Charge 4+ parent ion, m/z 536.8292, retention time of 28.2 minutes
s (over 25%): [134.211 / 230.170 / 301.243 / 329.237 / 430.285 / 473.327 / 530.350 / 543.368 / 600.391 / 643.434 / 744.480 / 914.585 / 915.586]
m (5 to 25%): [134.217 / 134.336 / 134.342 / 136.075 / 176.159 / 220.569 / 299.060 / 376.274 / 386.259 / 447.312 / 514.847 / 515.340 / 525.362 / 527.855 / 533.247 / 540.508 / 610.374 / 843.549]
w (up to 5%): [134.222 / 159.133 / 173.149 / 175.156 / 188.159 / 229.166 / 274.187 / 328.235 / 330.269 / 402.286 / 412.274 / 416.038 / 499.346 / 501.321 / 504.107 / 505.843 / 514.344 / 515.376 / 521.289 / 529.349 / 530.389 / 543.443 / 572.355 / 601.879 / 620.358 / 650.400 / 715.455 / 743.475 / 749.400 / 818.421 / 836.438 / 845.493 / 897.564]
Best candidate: [+229.1629]-VATAAGEIK[+229.1629]PATEAK[+229.1629] [0.95]
Molecular formula: C87[13C]12H169N20[15N]3O28
Calculated mass: 2143.2821 Da
Precursor mass error: +2.6 ppm
Cleavages seen: 7 of 14
Protein: MerR family transcriptional regulator (E8L03_00330, A0ABX6NA40)
Neutral mass: 2143.288 Da
Fragment annotation: 376.274 = y1; 447.312 = y2; 845.493 = y6; 601.879 = y7++; 329.237 = b1; 501.321 = b3; 572.355 = b4; 650.400 = b9++; 430.285 = y2-NH3; 301.243 = a1; 473.327 = a3; 600.391 = internal-EIK[+229.1629]; 230.170 = intact tag

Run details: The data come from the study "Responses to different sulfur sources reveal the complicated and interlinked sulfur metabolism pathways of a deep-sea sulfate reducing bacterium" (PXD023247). Sample from Oceanidesulfovibrio marinus. Sample details: run type: fraction series; strain: CS1; material: cells. Digestion enzyme: trypsin. Data were collected with HCD fragmentation on Q Exactive Plus.